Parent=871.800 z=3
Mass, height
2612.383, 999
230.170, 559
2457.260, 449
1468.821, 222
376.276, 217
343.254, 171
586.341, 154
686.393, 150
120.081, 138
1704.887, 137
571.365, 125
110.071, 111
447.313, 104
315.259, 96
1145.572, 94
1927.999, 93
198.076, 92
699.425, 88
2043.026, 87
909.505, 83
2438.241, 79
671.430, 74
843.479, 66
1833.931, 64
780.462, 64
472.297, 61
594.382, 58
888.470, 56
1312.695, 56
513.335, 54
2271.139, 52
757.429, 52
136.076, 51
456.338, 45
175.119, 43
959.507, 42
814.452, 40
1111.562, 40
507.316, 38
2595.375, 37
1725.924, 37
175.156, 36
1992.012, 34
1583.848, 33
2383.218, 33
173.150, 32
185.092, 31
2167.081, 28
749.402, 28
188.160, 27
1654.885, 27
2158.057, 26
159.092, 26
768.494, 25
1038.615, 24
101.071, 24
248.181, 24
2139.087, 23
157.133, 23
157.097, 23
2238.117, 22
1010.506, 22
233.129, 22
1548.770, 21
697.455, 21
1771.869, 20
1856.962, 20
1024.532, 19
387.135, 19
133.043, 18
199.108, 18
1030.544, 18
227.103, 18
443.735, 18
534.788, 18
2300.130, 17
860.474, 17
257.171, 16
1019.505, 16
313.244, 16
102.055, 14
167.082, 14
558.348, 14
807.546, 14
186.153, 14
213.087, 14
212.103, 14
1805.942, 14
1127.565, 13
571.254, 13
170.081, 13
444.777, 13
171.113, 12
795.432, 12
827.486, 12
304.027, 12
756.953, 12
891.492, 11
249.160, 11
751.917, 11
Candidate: (+229.16)-LLDDAMAADK(+229.16)SDEWFAK(+229.16) (confidence 0.99)
Modifications: a TMT 6/10/11-plex tag on the N-terminus, a TMT 6/10/11-plex tag on K10 and a TMT 6/10/11-plex tag on K17
Theoretical neutral mass: 2612.3765 Da
Share of listed intensity explained: 49%
Bond coverage: 16 of 16
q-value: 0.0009
Protein's organism: Homo sapiens
Measured neutral mass: 2612.378 Da
Stretches of unproven order: none
Peak identities:
ion	m/z
y1 +K(+229.16)	376.276
y2 +A	447.313
y3 +F	594.382
y4 +W	780.462
y5 +E	909.505
y6 +D	1024.532
y7 +S	1111.562
y8 +K(+229.16)	1468.821
y9 +D	1583.848
y10 +A	1654.885
y11 +A	1725.924
y12 +M	1856.962
y13 +A	1927.999
y14 +D	2043.026
y15 +D	2158.057
y16 +L	2271.139
b1 +(+229.16)-L	343.254
b2 +L	456.338
b3 +D	571.365
b4 +D	686.393
b5 +A	757.429
b6 +M	888.470
b7 +A	959.507
b8 +A	1030.544
b9 +D	1145.572
b10 2+ +K(+229.16)	751.917
b11 2+ +S	795.432
b12 +D	1704.887
b13 +E	1833.931
b14 2+ +W	1010.506
b15 +F	2167.081
b16 +A	2238.117
y5-H2O	891.492
b9-H2O	1127.565
a1	315.259
a6	860.474
a13	1805.942
a15	2139.087
immonium E	102.055
immonium F	120.081
immonium W	159.092
tag ion	230.170

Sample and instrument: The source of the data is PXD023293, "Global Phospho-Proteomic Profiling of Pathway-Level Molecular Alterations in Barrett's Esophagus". Taxonomy: Homo sapiens. Sample details: material: esophageal biopsy; multiplexed: Barrett's esophagus, paired adjacent normal and non-Barrett's control biopsies. The digesting enzyme was trypsin. The instrument was Q Exactive HF-X. Charge deconvolution was applied to those fragments whose charge was readable.